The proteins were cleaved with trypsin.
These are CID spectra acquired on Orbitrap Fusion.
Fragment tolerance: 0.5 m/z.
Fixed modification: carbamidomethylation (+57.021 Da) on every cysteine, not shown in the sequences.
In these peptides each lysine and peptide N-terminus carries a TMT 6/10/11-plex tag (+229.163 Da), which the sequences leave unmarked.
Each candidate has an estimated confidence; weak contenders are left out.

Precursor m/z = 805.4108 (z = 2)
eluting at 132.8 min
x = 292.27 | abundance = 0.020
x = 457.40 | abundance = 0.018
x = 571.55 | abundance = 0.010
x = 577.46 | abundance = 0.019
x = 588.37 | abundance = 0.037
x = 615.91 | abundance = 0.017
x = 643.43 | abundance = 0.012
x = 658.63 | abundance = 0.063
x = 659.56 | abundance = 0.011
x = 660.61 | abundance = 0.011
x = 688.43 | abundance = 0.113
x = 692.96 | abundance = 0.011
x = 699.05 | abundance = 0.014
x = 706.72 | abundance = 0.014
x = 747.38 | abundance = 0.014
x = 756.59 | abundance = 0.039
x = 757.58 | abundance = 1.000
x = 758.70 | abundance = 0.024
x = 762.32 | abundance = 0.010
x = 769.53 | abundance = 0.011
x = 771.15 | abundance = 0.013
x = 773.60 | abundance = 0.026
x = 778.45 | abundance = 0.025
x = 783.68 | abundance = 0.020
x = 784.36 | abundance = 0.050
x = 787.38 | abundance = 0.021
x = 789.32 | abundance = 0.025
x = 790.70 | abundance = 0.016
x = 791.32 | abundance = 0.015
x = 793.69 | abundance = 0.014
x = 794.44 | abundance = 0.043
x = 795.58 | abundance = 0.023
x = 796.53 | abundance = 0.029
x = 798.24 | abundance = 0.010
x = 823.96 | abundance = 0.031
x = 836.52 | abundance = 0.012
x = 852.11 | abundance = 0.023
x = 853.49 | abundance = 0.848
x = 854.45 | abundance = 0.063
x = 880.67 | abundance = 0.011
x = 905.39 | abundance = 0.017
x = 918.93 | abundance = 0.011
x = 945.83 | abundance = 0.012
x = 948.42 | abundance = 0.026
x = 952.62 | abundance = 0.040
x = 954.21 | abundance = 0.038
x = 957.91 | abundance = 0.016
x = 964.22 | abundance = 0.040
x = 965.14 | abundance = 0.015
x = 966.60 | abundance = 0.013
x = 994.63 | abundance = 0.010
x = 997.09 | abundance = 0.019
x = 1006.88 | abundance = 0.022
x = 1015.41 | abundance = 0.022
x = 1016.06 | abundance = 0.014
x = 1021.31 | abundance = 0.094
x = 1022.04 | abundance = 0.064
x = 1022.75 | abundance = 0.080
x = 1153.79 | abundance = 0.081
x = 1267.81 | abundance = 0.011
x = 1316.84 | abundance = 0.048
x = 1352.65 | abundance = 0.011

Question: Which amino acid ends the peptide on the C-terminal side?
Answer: F = phenylalanine.

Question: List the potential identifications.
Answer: AEEVVPPAMYQF (99%)

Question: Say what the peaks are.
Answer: 757.58 -> b(5)+, 853.49 -> y(7)+, 1153.79 -> b(9)+, 1022.75 -> b(8)+, 658.63 -> b(4)+, 854.45 -> y(7)+ isotope, 1316.84 -> b(10)+, 952.62 -> y(8)+, 756.59 -> y(6)+, 588.37 -> y(4)+, 796.53 -> p-H2O++, 758.70 -> b(5)+ isotope, 457.40 -> y(3)+

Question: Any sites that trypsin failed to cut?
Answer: Zero missed sites.

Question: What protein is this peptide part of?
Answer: MICOS complex subunit MIC13 (Micos13, Q8R404), residues 44 to 55.